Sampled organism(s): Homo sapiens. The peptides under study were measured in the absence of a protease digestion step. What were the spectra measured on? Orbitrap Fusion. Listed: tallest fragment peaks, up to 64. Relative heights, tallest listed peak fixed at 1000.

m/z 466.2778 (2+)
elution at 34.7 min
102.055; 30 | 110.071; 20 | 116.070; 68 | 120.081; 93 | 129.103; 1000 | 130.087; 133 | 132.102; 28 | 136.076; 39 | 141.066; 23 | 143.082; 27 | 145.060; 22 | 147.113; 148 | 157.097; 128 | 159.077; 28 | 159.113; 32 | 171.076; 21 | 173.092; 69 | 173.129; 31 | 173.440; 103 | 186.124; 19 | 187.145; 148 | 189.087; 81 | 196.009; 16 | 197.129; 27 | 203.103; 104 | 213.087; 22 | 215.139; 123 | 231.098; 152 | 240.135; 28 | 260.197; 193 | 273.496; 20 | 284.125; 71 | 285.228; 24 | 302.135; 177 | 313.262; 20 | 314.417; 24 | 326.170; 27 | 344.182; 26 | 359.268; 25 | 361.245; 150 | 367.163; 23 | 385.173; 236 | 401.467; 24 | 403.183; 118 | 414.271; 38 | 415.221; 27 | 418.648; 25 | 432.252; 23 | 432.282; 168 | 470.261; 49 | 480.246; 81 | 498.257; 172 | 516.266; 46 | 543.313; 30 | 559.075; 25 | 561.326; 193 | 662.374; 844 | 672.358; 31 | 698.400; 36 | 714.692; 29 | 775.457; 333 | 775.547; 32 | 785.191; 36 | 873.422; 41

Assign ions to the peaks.
ion	m/z
imm(E)	102.055
a2	129.103
y1-NH3	130.087
y1	147.113
b2	157.097
internal AT	173.092
internal IT-CO	187.145
internal IT-H2O	197.129
internal TE-CO	203.103
internal TE-H2O	213.087
internal IT	215.139
internal TE	231.098
y2	260.197
internal TEA-H2O	284.125
internal TEA	302.135
internal ITE-H2O	326.170
internal ITE	344.182
y3	361.245
internal TEAT	403.183
y4-H2O	414.271
internal ITEA	415.221
y4	432.282
y5-H2O	543.313
y5	561.326
y6	662.374
b7	672.358
y7	775.457

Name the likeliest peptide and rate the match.
GVITEATIK (confidence 0.99)

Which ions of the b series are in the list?
b2 and b7.

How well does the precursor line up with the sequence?
We calculate m/z 466.2766, so the error is +2.6 ppm.

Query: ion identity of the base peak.
m/z 129.103, ion a2, the first 2 residues (GV), charge 1+, minus CO.

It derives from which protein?
Alkyldihydroxyacetonephosphate synthase, peroxisomal (AGPS, O00116), residues 372 to 380.